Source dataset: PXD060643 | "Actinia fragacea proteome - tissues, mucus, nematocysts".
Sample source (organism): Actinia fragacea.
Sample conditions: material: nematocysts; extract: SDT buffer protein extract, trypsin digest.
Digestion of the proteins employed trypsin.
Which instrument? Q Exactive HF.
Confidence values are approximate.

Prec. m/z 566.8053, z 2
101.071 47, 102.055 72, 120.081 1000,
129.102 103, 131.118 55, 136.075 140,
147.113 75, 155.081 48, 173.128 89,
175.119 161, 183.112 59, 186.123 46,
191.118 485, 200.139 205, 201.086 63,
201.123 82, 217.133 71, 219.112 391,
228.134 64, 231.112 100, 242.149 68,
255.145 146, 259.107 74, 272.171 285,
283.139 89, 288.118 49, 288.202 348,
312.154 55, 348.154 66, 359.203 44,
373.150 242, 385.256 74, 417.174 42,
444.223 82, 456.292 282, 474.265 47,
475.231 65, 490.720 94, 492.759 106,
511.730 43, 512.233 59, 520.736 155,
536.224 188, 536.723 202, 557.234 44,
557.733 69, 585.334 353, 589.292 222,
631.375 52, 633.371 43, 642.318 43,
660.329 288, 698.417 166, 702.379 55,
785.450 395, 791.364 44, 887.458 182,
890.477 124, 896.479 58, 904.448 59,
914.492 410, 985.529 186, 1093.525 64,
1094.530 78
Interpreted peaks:
175.12  y1
272.17  y2
385.26  y3
456.29  y4
585.33  y5
698.42  y6
785.45  y7
914.49  y8
985.53  y9
219.11  b2
348.15  b3
255.15  y2-NH3
896.48  y8-H2O
417.17  b4-H2O
191.12  a2
173.13  int. SL-CO
183.11  int. SL-H2O
201.09  int. AE
201.12  int. SL
288.12  int. AES
102.06  immonium E
120.08  immonium F
Call: FAESLEAIPR [99%]
Formula: C51H81N13O16
Error: +3.2 ppm
Source protein: T-complex protein 1 subunit theta (LOC116290694, A0A6P8HB09)